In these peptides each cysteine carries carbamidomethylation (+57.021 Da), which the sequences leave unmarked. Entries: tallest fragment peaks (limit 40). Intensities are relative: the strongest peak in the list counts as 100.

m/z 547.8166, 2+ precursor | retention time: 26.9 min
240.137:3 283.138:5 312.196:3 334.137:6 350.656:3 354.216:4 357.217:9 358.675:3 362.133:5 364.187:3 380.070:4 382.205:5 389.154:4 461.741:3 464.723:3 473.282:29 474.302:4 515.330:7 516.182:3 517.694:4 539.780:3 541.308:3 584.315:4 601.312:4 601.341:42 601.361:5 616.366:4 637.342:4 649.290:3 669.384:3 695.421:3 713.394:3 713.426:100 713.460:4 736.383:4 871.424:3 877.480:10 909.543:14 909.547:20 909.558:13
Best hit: GQPVPTIVGAR [99%]
Modified residues: none; Elemental formula: C48H83N15O14; Precursor mass error: -5.2 ppm; Share of listed intensity explained: 43%; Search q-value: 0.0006; Source protein: Rhamnosyl transferase (CCNA_00497, A0A0H3C6Z5); Location: 126-136; Observed mass: 1093.619 Da
Peak annotations:
b3	283.14
y7^2	357.22
b4	382.21
y5	515.33
y6	616.37
y7-H2O	695.42
y7	713.43
y9	909.55

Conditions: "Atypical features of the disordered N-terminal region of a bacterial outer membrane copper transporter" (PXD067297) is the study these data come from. The sample under study is from Caulobacter vibrioides NA1000. The sample: strain: NA1000; medium: PYE. Peptides were produced with trypsin as the protease. The instrument used was timsTOF Pro.